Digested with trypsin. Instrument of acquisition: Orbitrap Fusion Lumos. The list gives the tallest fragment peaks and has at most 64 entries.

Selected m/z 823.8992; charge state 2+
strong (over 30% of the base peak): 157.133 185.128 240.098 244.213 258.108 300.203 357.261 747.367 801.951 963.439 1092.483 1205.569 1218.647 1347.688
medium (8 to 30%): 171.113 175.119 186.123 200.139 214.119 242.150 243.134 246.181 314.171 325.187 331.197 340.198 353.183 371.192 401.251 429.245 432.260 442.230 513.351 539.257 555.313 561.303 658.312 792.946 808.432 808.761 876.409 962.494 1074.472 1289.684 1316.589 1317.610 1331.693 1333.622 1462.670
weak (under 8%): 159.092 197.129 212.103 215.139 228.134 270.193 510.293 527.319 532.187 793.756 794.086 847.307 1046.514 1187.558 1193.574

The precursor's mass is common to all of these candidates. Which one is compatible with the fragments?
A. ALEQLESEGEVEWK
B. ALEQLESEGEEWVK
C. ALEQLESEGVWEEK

ALEQLESEGEEWVK, candidate B. How many b and y ions does each candidate match? 12 for A, 14 for B and 11 for C.

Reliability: high
Explained peaks: 157.13 = a2, 159.09 = immonium W, 185.13 = b2, 246.18 = y2, 314.17 = b3, 353.18 = internal LEQ-H2O, 371.19 = internal LEQ, 432.26 = y3, 442.23 = b4, 527.32 = a5, 555.31 = b5, 561.30 = y4, 658.31 = y11-H2O^2, 747.37 = y6, 876.41 = y7, 963.44 = y8, 1074.47 = y9-H2O, 1092.48 = y9, 1187.56 = y10-H2O, 1205.57 = y10, 1316.59 = y11-NH3, 1333.62 = y11, 1462.67 = y12